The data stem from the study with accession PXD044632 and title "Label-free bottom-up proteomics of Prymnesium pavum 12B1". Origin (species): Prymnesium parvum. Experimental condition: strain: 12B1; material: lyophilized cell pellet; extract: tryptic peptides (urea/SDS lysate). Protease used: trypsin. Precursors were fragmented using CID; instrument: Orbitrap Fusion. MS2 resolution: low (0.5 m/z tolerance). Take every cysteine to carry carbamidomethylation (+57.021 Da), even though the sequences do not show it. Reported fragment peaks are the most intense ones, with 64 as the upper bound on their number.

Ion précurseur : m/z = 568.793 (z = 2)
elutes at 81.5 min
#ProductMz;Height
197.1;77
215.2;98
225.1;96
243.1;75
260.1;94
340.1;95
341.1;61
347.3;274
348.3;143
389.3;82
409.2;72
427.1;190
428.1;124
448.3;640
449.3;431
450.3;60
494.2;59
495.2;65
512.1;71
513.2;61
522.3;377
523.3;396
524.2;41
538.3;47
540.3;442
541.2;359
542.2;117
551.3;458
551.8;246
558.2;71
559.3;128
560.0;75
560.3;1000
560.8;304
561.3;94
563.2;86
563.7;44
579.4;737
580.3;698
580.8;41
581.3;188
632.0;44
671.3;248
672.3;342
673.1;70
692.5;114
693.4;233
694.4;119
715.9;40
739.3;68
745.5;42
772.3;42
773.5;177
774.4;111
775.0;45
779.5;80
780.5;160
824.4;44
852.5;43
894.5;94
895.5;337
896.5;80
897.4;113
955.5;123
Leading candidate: EIDSLMTSLK, 99%
Mods: none | Formula: C48H85N11O18S | Monoisotopic mass: 1135.5795 Da | Intensity explained: 29% | Backbone bonds with an ion: 7 of 9 | Protein match: Aldehyde-alcohol dehydrogenase (AB1Y20_021658, A0AB34JLU9) | Location: 801-810 | Neutral mass: 1135.571 Da
Peak annotations:
215.2 → a2
225.1 → b2-H2O
260.1 → y2
340.1 → b3-H2O
347.3 → y3
427.1 → b4-H2O
448.3 → y4
540.3 → b5-H2O
558.2 → b5
560.0 → p-H2O^2+
579.4 → y5
671.3 → b6-H2O
692.5 → y6
772.3 → b7-H2O
779.5 → y7
894.5 → y8